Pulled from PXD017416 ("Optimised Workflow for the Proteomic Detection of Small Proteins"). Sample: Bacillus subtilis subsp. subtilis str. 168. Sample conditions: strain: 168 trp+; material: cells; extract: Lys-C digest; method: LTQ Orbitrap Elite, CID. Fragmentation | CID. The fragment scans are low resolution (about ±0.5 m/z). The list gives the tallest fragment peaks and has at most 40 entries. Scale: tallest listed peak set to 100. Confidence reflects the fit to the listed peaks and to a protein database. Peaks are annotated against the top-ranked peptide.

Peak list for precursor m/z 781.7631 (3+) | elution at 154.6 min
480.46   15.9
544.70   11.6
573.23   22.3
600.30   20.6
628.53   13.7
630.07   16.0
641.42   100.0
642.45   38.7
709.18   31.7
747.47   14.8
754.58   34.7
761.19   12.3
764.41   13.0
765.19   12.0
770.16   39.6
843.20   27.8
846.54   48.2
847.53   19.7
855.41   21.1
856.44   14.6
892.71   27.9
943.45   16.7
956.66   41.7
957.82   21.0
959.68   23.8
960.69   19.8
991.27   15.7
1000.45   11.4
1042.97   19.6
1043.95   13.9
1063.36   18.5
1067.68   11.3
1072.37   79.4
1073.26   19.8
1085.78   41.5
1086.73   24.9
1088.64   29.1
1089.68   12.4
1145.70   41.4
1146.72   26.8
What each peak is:
641.42 → y(5)
754.58 → y(6) +I
956.66 → y(8) +TT
1085.78 → y(9) +E
628.53 → y(11)++ +GI
747.47 → b(6)
846.54 → b(7) +V
959.68 → b(8) +I
480.46 → b(8)++
1088.64 → b(9) +E
1145.70 → b(10) +G
630.07 → b(11)++ +I
1042.97 → b(18)++
1067.68 → y(9)-H2O
843.20 → b(15)-H2O++
600.30 → b(5) or y(10)++
642.45 → y(5) iso1
847.53 → b(7) iso1
957.82 → y(8) iso1
1086.73 → y(9) iso1
1089.68 → b(9) iso1
1146.72 → b(10) iso1
Proposed sequence: (carb)-RALSEFVIEGIETTIPFHLK (confidence 0.70)
Measured neutral mass: 2342.267 Da